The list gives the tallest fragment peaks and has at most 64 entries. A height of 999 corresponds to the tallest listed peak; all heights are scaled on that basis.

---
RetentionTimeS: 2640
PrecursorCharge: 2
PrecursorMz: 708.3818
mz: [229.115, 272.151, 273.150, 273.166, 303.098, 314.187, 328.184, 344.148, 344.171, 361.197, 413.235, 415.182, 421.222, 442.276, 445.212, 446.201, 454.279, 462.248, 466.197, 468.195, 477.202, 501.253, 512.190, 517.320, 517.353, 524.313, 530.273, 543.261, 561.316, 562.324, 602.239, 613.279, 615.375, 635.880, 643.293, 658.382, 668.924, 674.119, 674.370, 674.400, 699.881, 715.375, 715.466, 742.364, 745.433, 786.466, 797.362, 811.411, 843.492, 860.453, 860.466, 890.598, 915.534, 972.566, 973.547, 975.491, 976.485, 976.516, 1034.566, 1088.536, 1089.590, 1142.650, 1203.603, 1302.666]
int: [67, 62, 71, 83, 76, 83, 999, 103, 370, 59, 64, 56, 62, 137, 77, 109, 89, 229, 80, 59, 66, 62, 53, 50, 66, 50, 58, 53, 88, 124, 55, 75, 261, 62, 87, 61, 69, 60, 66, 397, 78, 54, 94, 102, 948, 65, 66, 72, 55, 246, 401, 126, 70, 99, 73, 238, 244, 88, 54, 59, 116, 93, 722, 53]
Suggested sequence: LVDLDDALVTWR
How sure: 0.99
Other candidates: nothing close
Molecular formula: C64H102N16O20; Theoretical neutral mass: 1414.7456 Da; Precursor error: +2.4 ppm; Bond coverage: 10 of 11; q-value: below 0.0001; Source protein: Tryptophan 2,3-dioxygenase (kynA, Q9A4E8); Organism: Caulobacter vibrioides; Neutral mass: 1414.749 Da; Residues whose order the peaks leave open: W11-R12
Labelled peaks: {"b3+": 328.184, "y6+": 745.433, "y10+": 1203.603, "y7+": 860.466, "y5+": 674.400, "y2-NH3+": 344.171, "y8+": 975.491, "y3+": 462.248, "int. DLD": 344.148, "b7+": 742.364, "y4+": 561.316, "y2+": 361.197, "int. LDDA": 415.182, "y11+": 1302.666}

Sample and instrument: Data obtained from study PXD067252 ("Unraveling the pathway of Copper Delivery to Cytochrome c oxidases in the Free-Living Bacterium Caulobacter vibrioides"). Taxonomy: Caulobacter vibrioides NA1000. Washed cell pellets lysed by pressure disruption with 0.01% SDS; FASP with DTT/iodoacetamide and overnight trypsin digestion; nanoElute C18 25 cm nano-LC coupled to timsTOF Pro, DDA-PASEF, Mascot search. Proteins were digested with trypsin. Mass spectrometer: timsTOF Pro.